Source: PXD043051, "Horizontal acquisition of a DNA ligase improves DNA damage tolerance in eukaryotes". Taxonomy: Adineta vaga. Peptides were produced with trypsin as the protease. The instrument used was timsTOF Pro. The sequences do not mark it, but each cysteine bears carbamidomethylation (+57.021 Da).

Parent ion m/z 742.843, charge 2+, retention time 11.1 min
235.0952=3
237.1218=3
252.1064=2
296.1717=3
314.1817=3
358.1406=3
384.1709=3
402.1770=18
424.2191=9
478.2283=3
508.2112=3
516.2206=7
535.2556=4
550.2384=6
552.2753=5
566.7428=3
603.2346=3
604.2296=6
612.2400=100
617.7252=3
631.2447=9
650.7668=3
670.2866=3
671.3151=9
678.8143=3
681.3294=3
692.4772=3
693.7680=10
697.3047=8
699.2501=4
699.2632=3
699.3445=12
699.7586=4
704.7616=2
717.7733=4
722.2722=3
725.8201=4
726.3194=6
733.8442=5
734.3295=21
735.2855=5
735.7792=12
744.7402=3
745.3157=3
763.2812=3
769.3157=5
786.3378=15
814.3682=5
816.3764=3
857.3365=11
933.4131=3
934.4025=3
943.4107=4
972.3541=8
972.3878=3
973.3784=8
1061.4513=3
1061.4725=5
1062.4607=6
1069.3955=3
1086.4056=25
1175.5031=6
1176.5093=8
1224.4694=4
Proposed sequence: KGQNNQ[+0.9840]DFGANYK
Match probability: 85%
Alternative assignments: KGQN[+0.9840]NQDFGANYK (confidence 10%)
Positional isomers that this scan does not fully resolve.
PTMs: deamidation on Q6 | Theoretical neutral mass: 1483.6692 Da | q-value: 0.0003 | Measured neutral mass: 1483.671 Da
Peaks accounted for under the best match: 424.2191 -> y(3); 552.2753 -> y(5); 699.3445 -> y(6); 814.3682 -> y(7); 943.4107 -> y(8); 314.1817 -> b(3); 671.3151 -> b(6); 786.3378 -> b(7); 933.4131 -> b(8); 1061.4725 -> b(10); 1175.5031 -> b(11); 478.2283 -> y(4)-17; 535.2556 -> y(5)-17; 670.2866 -> y(12)-17^2; 296.1717 -> b(3)-18; 769.3157 -> b(7)-17; 733.8442 -> p-18^2; 734.3295 -> p-17^2; 1176.5093 -> b(11) M+1